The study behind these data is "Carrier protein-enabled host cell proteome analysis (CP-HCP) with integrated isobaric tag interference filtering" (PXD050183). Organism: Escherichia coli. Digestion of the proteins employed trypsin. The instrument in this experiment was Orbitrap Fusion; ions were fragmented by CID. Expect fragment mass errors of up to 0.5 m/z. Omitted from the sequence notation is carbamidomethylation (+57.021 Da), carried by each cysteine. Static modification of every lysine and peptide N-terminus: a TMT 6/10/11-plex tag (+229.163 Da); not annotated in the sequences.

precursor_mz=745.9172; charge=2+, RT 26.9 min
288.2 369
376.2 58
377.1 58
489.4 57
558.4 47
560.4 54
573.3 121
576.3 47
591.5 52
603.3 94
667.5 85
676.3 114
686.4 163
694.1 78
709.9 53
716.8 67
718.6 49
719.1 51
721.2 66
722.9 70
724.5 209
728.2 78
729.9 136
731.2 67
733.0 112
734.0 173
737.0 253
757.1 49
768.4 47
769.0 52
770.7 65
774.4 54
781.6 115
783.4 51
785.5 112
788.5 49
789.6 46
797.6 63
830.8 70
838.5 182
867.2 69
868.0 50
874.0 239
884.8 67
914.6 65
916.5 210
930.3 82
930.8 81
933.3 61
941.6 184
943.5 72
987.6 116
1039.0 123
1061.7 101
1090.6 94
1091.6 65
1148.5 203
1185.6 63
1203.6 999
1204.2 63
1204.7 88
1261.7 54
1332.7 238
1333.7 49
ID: LSGAQVMATDLR (very high, 99%)
PTMs: only the fixed ones
Formula: C60[13C]4H112N17[15N]O20S
Monoisotopic mass: 1489.8126 Da
Matched intensity: 37%
Protein's organism: Escherichia coli
Order not fixed by the main ion series: G3-A4, T9-D10, L11-R12
Peak assignments:
- 288.2: y2
- 558.4: b4
- 686.4: b5
- 737.0: parent-H2O²⁺
- 768.4: b6-NH3
- 785.5: b6
- 916.5: b7
- 987.6: b8
- 1061.7: y10
- 1148.5: y11
- 1185.6: b10-H2O
- 1203.6: b10